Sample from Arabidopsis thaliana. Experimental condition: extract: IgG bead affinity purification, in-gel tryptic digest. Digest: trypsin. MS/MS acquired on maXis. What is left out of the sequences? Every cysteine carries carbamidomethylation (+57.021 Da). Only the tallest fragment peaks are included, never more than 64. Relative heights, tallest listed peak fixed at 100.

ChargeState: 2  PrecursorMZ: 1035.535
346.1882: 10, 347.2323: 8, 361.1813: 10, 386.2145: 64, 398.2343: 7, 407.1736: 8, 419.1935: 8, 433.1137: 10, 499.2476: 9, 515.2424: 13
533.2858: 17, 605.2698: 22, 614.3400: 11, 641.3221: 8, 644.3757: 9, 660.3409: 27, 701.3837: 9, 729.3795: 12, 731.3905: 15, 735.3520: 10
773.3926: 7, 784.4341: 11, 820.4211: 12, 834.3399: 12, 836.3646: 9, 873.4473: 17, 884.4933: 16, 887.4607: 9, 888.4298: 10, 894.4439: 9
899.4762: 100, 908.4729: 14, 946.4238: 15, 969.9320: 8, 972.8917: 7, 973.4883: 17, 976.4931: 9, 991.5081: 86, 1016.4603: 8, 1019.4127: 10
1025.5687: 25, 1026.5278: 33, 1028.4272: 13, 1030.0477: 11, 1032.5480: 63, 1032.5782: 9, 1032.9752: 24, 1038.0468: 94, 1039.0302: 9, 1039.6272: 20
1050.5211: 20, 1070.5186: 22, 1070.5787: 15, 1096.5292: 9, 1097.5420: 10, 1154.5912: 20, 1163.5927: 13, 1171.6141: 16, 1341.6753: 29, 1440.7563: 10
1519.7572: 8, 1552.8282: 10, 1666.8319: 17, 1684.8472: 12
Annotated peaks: 386.2145 [y3], 515.2424 [b5], 533.2858 [y4], 701.3837 [a7], 729.3795 [b7], 820.4211 [y7], 887.4607 [b9], 976.4931 [y18-NH3++], 1026.5278 [precursor-H2O++], 1070.5186 [y9], 1163.5927 [b11], 1341.6753 [y12], 1519.7572 [b15-H2O], 1666.8319 [b16-H2O], 1684.8472 [b16]
Top hit: TQGVETLGTIYSSSLFPNR
Assignment confidence: very likely, 90%
Molecular formula: C91H144N24O31 | Theoretical neutral mass: 2069.0429 Da | Bond coverage: 8 of 18 | Observed mass: 2069.055 Da | Order not shown by the fragments: T1-E5, T6-L7, G8-T9, S13-L15, P17-R19